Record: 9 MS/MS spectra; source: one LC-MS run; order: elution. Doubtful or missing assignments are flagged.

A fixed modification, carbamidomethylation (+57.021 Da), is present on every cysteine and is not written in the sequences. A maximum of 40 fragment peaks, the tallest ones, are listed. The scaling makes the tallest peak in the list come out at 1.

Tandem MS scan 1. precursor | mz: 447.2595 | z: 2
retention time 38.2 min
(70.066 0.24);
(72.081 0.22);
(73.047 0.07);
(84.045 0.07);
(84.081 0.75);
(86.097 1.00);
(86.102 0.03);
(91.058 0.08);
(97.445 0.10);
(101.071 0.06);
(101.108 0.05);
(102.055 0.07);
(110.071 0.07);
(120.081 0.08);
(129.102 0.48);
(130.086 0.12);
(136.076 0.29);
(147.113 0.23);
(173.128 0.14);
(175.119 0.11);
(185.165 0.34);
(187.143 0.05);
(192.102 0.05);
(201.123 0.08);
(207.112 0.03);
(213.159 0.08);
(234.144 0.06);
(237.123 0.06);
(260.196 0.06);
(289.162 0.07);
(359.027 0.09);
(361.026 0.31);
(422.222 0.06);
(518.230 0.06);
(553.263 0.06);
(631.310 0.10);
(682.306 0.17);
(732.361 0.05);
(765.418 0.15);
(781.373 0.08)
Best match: KSMSTVIK
Reliability: very weak, 35%
Not ruled out: KSMSTVLK - very weak, 35%; other - very weak, 30%
Peak identities for the first candidate:
* 86.097 = Imm-L/I
* 84.081 = Imm-K-NH3
* 129.102 = y1-H2O+
* 147.113 = y1+
* 72.081 = Imm-V
* 765.418 = y7+
* 130.086 = y1-NH3+
* 260.196 = y2+
* 518.230 = b5-NH3+
* 101.108 = a1+
Looks chimeric with: IVEMSTSK, charge 2, m/z 447.73; its peaks: b2+ 213.159, y2+ 234.144, y4+ 422.222, y5+ 553.263, y6+ 682.306, y7+ 781.373

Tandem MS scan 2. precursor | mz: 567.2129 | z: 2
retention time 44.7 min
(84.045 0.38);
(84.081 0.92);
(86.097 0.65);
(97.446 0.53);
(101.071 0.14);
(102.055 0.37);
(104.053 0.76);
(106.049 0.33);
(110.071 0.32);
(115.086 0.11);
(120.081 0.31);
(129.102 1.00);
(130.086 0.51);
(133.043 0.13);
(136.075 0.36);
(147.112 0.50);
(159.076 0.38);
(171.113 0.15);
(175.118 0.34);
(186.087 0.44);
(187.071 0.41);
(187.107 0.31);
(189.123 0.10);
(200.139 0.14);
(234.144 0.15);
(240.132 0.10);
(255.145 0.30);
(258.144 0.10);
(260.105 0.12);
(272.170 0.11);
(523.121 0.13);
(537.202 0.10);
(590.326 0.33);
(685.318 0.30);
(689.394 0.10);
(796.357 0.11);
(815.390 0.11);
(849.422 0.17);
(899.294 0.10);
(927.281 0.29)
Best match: none found

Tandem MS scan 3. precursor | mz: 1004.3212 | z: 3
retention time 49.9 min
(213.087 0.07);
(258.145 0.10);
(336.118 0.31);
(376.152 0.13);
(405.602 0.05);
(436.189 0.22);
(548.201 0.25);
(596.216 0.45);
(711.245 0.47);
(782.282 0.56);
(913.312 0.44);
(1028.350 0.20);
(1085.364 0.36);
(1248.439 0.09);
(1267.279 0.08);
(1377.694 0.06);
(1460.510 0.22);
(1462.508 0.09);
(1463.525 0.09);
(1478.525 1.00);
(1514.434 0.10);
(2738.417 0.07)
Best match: unidentified

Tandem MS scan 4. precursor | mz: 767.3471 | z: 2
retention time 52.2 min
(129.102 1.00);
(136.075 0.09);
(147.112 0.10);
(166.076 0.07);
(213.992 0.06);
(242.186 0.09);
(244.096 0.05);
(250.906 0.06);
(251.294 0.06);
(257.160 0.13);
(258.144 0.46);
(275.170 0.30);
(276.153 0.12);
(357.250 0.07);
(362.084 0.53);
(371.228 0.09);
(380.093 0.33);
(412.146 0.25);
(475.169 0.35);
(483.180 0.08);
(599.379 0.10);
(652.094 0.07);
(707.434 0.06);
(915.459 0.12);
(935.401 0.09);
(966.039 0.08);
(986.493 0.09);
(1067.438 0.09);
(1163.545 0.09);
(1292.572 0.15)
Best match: not identified

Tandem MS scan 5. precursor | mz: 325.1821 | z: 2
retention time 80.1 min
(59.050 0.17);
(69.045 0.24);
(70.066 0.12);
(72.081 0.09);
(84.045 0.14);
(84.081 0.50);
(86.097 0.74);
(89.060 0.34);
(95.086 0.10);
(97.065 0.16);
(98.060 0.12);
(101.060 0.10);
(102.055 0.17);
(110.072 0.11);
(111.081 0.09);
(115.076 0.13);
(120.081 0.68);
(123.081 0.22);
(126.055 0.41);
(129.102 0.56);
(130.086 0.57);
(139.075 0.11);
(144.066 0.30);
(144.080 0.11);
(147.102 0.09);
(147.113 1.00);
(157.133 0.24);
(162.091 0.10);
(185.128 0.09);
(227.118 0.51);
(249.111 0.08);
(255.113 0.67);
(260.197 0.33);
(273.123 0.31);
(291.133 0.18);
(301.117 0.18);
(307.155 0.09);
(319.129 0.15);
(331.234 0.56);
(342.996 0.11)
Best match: none found

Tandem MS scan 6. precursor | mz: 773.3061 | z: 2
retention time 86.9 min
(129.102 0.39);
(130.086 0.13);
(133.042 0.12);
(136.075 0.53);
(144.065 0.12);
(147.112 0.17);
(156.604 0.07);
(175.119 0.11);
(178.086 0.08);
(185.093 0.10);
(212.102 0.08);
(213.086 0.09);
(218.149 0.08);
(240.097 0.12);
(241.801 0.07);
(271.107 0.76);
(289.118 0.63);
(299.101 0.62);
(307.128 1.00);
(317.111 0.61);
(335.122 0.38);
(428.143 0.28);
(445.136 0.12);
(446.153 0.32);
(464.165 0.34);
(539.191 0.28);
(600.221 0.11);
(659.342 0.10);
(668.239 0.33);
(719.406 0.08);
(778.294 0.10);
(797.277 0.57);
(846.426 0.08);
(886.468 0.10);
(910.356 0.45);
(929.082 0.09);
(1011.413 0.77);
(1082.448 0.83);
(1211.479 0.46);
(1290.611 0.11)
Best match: no confident match

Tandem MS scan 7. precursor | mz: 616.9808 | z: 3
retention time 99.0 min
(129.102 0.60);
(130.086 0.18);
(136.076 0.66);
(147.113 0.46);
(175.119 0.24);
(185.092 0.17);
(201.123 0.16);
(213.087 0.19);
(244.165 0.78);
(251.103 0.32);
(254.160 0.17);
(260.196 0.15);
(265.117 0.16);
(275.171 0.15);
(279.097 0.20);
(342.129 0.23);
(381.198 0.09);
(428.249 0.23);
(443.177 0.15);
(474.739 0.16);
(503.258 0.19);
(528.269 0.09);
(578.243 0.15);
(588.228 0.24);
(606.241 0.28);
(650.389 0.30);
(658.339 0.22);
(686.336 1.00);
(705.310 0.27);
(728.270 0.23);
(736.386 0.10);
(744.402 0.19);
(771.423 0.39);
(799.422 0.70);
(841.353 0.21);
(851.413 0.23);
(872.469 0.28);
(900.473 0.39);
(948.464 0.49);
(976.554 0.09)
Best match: unidentified

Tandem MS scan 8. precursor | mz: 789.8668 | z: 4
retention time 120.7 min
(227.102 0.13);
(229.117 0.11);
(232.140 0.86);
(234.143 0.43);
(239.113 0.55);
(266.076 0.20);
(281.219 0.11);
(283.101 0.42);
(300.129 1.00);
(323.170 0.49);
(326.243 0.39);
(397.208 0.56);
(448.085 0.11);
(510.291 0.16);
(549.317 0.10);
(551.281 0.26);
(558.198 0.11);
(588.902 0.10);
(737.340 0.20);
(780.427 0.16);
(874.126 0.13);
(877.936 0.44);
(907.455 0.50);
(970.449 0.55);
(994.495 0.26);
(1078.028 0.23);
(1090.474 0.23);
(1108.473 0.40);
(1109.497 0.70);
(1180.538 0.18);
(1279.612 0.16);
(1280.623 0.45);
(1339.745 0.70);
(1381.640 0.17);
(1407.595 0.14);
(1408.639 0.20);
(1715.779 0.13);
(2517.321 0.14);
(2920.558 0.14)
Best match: unidentified

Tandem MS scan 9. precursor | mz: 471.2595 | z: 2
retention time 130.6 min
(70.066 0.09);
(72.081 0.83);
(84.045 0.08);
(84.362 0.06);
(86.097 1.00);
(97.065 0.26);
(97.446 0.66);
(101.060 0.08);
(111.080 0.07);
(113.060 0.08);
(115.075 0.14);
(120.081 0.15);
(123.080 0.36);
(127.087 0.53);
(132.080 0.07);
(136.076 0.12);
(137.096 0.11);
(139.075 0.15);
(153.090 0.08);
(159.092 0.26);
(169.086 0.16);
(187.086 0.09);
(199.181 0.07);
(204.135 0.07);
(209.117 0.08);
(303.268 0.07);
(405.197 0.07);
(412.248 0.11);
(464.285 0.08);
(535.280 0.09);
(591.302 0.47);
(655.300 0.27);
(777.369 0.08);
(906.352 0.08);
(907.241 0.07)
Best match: none found

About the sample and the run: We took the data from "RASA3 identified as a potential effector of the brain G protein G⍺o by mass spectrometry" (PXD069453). Sampled organism(s): Mus musculus. Recorded for this sample: material: whole brain lysate immunoprecipitate; treatment: anti-Gαo IP, GTPγS; dose: 100 µM nucleotide; extract: gel plug in-gel tryptic digest. The peptides come from proteins digested with trypsin. The peptide ions were fragmented by HCD; the mass spectrometer was Q Exactive Plus.